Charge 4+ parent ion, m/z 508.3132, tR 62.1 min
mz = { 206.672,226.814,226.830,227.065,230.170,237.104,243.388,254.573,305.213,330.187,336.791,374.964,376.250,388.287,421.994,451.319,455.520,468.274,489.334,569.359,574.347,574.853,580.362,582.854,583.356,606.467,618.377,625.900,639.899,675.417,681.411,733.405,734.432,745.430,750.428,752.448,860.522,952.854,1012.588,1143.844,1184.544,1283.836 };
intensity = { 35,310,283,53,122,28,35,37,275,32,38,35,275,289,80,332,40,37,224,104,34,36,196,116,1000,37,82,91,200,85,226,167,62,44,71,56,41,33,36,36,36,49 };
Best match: [TMTpro]-ALEDK[TMTpro]LATEK[TMTpro]
Estimated confidence: high, 99%
Also possible: none
PTMs: a TMTpro tag on the N-terminus, a TMTpro tag on K5 and a TMTpro tag on K10; Molecular formula: C72[13C]21H159N15[15N]6O27; Precursor mass error: -0.2 ppm; Bonds covered: 9 of 9; Species: Bdellovibrio bacteriovorus; Residues the ladder does not order: none
Peak annotations:
305.21 → cleaved tag
376.25 → b1
451.32 → y1
489.33 → b2
574.35 → b5-H2O 2+
574.85 → b5-H2O 2+ M+1
580.36 → y2
583.36 → b5 2+
618.38 → b3
639.90 → b6 2+
675.42 → b7 2+
681.41 → y3
733.41 → b4
734.43 → y4-H2O
752.45 → y4

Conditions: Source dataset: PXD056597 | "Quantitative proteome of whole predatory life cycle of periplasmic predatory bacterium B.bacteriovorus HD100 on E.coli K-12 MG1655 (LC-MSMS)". Species: Bdellovibrio bacteriovorus HD100. Recorded for this sample: strain: HD100 and K-12 MG1655; material: cell pellet; genotype: wild type; medium: Ca/HEPES buffer. Enzyme: trypsin. Mass spectrometer used: Orbitrap Fusion Lumos.